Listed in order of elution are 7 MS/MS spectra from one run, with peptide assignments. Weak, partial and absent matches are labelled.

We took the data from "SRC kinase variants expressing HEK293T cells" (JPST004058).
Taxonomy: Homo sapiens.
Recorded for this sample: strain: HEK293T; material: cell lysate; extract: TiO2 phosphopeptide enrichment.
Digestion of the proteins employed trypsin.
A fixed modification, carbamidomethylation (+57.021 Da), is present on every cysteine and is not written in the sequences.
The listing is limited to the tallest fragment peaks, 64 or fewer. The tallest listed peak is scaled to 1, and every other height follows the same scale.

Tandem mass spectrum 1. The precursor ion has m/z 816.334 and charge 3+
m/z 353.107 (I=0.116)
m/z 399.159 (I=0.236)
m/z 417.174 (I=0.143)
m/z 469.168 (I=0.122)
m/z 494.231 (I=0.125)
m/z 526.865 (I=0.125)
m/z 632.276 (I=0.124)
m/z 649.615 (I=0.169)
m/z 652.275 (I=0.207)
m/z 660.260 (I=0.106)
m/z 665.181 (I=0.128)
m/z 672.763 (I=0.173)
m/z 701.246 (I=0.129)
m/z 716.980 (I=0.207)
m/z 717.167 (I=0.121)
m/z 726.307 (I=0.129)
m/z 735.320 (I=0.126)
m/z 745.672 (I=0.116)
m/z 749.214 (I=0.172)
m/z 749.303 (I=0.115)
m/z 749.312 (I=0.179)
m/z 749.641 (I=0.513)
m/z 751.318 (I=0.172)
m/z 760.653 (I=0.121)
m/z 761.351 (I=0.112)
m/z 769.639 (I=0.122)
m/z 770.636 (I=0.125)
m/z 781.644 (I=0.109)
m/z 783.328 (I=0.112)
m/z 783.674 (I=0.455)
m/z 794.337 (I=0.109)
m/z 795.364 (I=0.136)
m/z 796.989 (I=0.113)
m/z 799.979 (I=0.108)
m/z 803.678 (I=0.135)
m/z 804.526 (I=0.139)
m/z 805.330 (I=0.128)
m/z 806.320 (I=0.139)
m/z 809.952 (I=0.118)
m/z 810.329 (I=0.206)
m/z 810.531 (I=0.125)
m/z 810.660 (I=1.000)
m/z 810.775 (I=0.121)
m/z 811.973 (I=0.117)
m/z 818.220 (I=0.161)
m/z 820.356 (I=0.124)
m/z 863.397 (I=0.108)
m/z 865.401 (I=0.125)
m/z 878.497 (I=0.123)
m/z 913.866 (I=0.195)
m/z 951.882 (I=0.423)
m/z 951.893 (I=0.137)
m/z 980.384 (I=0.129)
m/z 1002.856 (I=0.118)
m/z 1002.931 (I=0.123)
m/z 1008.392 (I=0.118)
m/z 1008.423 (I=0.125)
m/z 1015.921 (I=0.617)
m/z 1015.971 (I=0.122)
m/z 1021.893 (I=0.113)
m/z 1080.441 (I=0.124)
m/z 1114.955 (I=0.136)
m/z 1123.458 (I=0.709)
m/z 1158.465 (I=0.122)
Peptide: NSSQQDNSSRES(+79.97)PSLEDEETK
Match confidence: 0.40
Other candidates: NSSQQDNSSRESPS(+79.97)LEDEETK (0.35); NSSQQDNSS(+79.97)RESPSLEDEETK (0.05); NSSQQDNS(+79.97)SRESPSLEDEETK (0.05)
Peak identities (best match): 810.660 precursor-NH3+++; 1123.458 y19++; 1015.921 y17++; 783.674 precursor-H3PO4+++; 951.882 y16++; 399.159 b4-H2O; 810.329 precursor-H2O+++; 913.866 b16++; 749.312 y19+++; 417.174 b4; 1114.955 y19-NH3++; 1158.465 y20-NH3++; 863.397 y7; 660.260 b6

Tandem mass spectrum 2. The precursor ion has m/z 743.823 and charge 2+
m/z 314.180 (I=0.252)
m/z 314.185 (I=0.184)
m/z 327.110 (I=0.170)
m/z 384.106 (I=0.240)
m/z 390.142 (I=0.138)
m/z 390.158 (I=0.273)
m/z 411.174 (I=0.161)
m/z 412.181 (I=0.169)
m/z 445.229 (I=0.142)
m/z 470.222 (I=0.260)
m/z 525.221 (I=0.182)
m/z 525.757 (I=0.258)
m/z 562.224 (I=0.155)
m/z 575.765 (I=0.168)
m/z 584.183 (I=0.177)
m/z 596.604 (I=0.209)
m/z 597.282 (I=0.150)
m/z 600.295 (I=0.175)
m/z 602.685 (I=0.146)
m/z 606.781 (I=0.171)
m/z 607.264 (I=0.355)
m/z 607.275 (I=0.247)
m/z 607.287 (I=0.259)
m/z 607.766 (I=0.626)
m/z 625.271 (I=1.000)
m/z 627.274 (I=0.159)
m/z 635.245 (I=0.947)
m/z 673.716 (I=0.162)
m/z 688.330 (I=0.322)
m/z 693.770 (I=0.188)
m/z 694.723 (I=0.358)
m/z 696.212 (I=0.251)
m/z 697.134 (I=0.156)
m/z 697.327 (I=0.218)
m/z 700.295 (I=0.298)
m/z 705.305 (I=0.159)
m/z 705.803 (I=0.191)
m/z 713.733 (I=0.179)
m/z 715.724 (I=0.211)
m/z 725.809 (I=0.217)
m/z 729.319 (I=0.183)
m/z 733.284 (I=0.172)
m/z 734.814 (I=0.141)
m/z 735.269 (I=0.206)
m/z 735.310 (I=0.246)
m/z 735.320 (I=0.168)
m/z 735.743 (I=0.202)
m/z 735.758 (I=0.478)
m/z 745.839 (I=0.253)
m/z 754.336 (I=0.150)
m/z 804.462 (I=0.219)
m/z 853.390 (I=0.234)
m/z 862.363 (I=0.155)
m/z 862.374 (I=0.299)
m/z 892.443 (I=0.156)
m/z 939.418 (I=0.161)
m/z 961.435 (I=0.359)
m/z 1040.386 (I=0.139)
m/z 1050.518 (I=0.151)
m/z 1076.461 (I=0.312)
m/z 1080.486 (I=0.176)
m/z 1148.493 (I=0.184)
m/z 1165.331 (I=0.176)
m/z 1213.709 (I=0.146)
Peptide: SWHDVQVSSAY(+79.97)K
Match confidence: 0.99
Peak identities: 625.271 b5; 635.245 y5; 961.435 y8; 607.264 y10++; 1076.461 y9; 862.374 y7; 700.295 y11++; 470.222 b8++; 735.310 precursor-NH3++; 1080.486 b10-NH3; 735.320 b6-H2O; 411.174 b3; 939.418 b8; 734.814 precursor-H2O++; 390.142 y2

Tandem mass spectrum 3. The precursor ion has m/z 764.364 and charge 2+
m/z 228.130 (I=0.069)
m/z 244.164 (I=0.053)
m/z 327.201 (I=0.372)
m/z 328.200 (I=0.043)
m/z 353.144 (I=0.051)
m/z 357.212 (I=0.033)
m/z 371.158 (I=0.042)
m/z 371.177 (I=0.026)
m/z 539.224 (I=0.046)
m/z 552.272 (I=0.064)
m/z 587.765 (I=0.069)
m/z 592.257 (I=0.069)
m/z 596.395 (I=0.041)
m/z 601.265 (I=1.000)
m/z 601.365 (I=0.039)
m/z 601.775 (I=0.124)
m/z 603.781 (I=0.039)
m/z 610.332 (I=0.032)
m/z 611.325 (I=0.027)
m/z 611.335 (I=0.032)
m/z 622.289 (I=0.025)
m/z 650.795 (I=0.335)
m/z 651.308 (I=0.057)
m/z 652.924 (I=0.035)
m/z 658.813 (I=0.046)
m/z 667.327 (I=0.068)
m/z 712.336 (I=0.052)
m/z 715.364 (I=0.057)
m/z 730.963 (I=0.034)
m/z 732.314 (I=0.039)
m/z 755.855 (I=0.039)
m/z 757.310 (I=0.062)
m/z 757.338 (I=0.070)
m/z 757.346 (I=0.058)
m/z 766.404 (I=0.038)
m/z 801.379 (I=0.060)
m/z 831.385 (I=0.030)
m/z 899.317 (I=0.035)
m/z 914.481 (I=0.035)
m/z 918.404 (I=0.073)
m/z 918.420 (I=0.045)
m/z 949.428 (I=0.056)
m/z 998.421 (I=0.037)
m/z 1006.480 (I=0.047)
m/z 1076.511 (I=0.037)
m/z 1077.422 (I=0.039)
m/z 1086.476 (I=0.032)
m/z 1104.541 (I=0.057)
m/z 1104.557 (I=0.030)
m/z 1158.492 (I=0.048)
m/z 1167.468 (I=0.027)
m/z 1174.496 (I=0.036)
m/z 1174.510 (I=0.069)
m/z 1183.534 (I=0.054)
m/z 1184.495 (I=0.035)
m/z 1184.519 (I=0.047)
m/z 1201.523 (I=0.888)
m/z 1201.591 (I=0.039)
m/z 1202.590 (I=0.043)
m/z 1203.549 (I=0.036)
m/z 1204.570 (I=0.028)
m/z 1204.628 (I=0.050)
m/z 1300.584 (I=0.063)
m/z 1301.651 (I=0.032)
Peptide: NLVPGESVY(+79.97)GEKR
Match confidence: 0.85
Peak identities: 601.265 y10++; 1201.523 y10; 327.201 b3; 650.795 y11++; 918.404 y7; 592.257 y10-H2O++; 228.130 b2; 1300.584 y11; 715.364 precursor-H3PO4++; 732.314 y5; 755.855 precursor-NH3++; 1184.495 y10-NH3; 1086.476 y9-H2O; 831.385 y6

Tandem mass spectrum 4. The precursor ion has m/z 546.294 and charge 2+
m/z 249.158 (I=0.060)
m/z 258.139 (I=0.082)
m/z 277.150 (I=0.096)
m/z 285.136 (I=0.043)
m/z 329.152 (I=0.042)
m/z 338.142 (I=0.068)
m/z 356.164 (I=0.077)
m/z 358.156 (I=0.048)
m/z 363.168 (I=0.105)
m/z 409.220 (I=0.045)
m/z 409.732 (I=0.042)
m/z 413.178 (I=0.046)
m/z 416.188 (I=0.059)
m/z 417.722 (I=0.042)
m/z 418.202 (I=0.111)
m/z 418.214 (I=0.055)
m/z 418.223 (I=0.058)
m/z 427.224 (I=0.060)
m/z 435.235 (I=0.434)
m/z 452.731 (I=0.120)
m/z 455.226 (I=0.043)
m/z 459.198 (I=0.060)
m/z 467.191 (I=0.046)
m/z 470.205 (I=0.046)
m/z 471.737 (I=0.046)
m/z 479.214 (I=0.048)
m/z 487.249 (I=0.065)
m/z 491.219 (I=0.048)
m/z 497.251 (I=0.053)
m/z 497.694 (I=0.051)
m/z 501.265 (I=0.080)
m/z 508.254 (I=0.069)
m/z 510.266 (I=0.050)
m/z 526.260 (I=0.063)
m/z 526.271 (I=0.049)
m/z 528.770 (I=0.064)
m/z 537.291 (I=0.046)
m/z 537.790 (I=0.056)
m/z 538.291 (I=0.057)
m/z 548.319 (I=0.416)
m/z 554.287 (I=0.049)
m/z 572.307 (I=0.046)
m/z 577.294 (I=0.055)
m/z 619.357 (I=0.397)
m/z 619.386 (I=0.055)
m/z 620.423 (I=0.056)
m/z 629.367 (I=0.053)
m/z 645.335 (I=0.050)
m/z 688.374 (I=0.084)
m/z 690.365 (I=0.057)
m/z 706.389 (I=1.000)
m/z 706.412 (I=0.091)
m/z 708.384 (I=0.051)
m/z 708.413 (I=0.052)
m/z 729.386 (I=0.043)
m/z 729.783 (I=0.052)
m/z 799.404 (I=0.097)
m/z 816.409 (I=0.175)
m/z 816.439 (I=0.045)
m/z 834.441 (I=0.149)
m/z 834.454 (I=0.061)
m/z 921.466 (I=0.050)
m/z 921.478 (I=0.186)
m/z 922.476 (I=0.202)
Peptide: GLSQSALPYR
Match confidence: 0.99
Peak identities: 706.389 y6; 435.235 y3; 548.319 y4; 619.357 y5; 922.476 y8 13C; 921.478 y8; 834.441 y7; 452.731 y8-NH3++; 688.374 y6-H2O; 526.260 b6-H2O; 538.291 precursor-H2O++ 13C2; 537.790 precursor-H2O++ 13C; 537.291 precursor-H2O++; 816.439 y7-H2O; 455.226 b5-H2O; 417.722 y7++

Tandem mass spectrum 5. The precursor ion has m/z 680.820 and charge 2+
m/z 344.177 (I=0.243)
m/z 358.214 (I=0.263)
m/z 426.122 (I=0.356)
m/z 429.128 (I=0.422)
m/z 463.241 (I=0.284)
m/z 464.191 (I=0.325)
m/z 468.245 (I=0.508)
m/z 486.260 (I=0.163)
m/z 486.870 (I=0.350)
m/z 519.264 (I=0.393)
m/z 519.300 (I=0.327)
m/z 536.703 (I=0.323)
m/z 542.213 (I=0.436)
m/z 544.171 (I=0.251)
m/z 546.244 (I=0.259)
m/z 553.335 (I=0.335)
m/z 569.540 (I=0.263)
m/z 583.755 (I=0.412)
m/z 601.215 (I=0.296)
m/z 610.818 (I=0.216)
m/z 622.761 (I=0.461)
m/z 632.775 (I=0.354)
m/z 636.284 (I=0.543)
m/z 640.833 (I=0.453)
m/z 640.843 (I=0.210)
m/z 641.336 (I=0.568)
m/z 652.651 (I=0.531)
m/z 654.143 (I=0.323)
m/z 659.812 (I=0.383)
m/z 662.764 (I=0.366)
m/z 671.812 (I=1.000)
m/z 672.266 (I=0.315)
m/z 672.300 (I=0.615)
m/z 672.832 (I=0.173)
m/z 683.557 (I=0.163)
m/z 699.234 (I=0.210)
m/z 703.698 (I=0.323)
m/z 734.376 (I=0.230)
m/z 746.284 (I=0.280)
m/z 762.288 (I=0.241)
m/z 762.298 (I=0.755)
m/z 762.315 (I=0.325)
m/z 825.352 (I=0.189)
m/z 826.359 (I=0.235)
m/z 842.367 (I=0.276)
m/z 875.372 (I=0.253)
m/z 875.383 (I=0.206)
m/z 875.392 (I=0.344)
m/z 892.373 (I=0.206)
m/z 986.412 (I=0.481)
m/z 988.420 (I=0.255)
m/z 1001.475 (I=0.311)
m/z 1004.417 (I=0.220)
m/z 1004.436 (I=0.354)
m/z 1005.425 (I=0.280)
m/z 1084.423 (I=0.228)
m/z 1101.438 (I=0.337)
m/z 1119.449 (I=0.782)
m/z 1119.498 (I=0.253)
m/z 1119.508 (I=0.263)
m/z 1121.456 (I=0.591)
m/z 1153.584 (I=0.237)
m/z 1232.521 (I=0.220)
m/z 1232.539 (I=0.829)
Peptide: KLDELY(+79.97)GTWR
Match confidence: 0.99
Peak identities: 671.812 precursor-H2O++; 1232.539 y9; 1119.449 y8; 762.298 y5; 672.300 precursor-NH3++; 468.245 b4-H2O; 986.412 y7-H2O; 519.264 y4; 1101.438 y8-H2O; 842.367 b6; 344.177 y2-NH3; 1004.417 y7; 875.383 y6; 825.352 b6-NH3; 486.260 b4

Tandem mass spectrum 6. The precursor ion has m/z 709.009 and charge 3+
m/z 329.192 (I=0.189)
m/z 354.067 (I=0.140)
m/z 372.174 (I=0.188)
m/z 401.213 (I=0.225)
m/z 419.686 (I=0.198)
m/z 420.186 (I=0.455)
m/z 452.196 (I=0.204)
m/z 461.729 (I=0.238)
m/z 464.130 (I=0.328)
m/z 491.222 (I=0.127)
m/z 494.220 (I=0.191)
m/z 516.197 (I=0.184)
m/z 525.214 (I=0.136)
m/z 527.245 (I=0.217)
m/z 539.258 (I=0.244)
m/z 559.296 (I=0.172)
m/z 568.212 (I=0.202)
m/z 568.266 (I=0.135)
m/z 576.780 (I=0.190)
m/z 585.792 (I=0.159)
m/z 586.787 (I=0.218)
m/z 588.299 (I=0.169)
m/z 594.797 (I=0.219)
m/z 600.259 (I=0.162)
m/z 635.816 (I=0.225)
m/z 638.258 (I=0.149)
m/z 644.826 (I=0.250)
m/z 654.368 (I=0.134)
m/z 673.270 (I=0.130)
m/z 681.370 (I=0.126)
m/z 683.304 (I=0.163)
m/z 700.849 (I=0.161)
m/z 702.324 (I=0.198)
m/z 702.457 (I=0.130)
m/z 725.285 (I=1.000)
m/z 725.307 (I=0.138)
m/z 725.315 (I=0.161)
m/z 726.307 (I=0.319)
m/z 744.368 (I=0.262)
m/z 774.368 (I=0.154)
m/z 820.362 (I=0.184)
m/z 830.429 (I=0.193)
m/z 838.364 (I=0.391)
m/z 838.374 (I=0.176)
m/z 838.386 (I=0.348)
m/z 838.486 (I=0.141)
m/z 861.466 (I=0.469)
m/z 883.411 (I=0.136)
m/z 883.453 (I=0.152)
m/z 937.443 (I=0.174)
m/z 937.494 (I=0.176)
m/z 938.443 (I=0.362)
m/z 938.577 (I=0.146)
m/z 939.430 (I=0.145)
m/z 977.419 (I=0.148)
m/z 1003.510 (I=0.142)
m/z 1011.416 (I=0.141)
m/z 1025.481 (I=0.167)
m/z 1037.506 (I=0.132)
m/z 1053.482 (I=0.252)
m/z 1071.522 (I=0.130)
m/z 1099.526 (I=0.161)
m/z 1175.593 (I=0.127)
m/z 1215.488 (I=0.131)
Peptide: ELQSQISDTSVVLSM(+15.99)DNSR
Match confidence: 0.90
Peak identities: 725.285 y6; 419.686 y7++; 820.362 y7-H2O; 838.374 y7; 937.443 y8; 638.258 y5; 883.411 b8-H2O; 491.222 y4

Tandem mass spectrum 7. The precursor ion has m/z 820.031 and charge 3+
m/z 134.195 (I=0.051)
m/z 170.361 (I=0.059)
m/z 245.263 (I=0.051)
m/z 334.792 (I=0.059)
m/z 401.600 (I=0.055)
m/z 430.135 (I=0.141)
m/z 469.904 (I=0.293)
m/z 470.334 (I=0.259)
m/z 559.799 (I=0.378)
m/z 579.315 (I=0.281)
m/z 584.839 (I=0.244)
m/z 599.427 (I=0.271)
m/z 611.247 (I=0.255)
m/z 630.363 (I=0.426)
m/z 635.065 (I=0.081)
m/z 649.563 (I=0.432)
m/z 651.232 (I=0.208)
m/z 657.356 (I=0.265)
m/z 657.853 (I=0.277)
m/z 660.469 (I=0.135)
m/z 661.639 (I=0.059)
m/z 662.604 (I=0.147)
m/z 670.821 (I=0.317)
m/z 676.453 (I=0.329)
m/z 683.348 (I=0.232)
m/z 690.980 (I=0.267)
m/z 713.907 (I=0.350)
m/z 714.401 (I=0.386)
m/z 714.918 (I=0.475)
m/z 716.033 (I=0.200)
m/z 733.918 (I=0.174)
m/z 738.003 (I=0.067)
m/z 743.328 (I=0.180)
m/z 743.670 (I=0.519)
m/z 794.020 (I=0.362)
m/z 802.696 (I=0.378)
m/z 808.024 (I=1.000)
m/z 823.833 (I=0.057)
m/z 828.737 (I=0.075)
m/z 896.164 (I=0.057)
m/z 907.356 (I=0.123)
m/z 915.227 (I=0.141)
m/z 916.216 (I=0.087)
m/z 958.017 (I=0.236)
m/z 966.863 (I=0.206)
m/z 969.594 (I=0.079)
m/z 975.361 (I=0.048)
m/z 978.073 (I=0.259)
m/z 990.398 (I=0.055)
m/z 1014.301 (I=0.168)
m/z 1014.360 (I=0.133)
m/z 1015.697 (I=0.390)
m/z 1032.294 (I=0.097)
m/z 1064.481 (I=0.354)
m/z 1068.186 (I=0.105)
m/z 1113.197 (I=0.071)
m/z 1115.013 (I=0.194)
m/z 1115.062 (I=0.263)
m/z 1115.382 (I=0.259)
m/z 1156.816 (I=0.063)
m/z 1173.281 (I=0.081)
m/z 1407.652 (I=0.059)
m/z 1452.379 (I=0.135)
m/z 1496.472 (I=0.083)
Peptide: ETTY(+79.97)Y(+79.97)DVLGVKPNATQEELK
Match confidence: 0.55
Peak identities: 713.907 y13++; 579.315 y10++; 657.853 y12++ 13C; 657.356 y12++; 1014.301 b7-H2O; 915.227 b6-H2O; 1032.294 b7